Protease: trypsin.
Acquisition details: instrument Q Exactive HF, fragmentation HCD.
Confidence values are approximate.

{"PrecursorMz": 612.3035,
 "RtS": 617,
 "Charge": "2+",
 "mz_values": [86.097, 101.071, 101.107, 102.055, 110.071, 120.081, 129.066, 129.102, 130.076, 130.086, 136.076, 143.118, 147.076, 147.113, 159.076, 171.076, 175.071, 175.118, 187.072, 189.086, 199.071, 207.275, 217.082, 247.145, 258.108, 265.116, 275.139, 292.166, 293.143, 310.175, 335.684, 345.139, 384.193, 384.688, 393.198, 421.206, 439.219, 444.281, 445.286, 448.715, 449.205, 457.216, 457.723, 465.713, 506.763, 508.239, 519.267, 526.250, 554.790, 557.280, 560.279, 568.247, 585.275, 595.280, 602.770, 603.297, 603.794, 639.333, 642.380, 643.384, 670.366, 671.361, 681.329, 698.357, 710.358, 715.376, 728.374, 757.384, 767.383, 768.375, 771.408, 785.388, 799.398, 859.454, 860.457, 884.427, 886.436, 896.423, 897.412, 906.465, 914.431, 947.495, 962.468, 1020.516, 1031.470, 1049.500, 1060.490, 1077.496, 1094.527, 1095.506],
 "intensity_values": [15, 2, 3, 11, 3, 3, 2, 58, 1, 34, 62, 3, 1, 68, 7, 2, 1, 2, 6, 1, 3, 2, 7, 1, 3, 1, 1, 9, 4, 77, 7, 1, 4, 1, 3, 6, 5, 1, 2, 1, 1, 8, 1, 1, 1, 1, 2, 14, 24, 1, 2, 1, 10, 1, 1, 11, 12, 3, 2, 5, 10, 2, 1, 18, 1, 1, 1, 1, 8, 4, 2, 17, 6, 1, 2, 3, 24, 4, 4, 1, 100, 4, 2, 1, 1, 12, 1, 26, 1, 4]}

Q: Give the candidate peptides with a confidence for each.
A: DANRQISEYK - confident

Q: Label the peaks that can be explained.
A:
86.097  imm(L/I)
101.071  imm(Q)
101.107  imm(K)
102.055  imm(E)
129.102  y1-H2O
130.086  y1-NH3
136.076  imm(Y)
147.113  y1
159.076  a2
187.072  b2
189.086  SE-CO internal
199.071  SE-H2O internal
217.082  SE internal
292.166  y2-H2O
293.143  b5++
310.175  y2
384.688  b7-NH3++
393.198  b7++
421.206  y3-H2O
439.219  y3
448.715  b8-H2O++
449.205  b8-NH3++
457.216  b4
457.723  b8++
508.239  y4-H2O
519.267  y8++
526.250  y4
554.790  y9++
557.280  a5
568.247  b5-NH3
585.275  b5
603.297  precursor-H2O++
603.794  precursor-NH3++
639.333  y5
670.366  a6
681.329  b6-NH3
698.357  b6
785.388  b7
886.436  a8
896.423  b8-H2O
897.412  b8-NH3
906.465  y7-NH3
914.431  b8
1020.516  y8-NH3
1049.500  a9
1077.496  b9

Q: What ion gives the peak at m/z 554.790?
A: That peak, m/z 554.790, is y9++: the last 9 residues (ANRQISEYK), charge 2+.

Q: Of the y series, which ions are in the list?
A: y1, y2, y3, y4, y5, y8 and y9.